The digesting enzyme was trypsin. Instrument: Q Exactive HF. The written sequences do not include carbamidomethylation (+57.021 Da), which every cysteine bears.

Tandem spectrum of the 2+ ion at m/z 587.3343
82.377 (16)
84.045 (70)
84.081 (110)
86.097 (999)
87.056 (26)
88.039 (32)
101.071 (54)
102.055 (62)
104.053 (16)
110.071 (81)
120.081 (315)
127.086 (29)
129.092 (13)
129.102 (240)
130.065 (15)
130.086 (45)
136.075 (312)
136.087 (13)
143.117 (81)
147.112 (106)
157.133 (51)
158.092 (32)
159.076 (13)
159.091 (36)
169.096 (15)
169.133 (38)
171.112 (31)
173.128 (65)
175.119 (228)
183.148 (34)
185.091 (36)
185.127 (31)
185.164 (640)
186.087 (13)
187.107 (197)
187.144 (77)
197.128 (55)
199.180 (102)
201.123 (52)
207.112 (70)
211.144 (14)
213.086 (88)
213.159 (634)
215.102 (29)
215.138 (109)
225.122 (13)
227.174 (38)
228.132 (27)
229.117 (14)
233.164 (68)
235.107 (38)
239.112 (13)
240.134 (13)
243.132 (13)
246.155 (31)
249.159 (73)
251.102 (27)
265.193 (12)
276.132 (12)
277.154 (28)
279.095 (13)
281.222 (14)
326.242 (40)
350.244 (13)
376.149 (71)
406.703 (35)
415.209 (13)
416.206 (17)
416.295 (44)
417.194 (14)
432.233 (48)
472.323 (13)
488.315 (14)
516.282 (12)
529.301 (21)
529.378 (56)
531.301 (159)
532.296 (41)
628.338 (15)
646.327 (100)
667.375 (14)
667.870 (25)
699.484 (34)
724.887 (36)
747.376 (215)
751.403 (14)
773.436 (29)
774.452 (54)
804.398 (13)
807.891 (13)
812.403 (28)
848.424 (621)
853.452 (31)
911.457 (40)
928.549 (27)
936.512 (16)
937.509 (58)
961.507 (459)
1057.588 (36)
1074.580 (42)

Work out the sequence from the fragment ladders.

The neutral mass is 1172.654 Da for the 2+ precursor at m/z 587.3343.

y-ion ladder, read starting at the C-terminus, from H2O plus a proton (19.018):
y1 175.119: +156.101 = R
y2 246.155: +71.036 = A
y3 432.233: +186.078 = W
y4 531.301: +99.068 = V
y5 646.327: +115.026 = D
y6 747.376: +101.049 = T
y7 848.424: +101.048 = T
y8 961.507: +113.083 = L/I
y9 1074.580: +113.073 = L/I
MH+ minus the last y ion: 99.08 = V

b series, reading in from the N-terminus, initial value a proton (1.007):
b2 213.159: +212.152 = a gap that fits L/I + V (order open)
b3 326.242: +113.083 = L/I

With a calculated mass of 1172.655 Da, VLITTDVWAR is the matched peptide. These steps cannot tell L from I.

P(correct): 99%
Matched peaks: imm L/I 86.097, a2 185.164, b2 213.159, y7 848.424, y8 961.507, y1 175.119, y6 747.376, internal-DV-28 187.107, y4 531.301, internal-IT 215.138, internal-LI-28 199.180, y5 646.327, internal-IT-28 187.144, internal-IT-18 197.128, y3 432.233, y9 1074.580, b3 326.242, internal-LI 227.174, imm W 159.091, imm D 88.039, y1-17 158.092, y2 246.155, internal-DV 215.102, y7-17(2+) 416.206, internal-TTDV 417.194, y3-17 415.209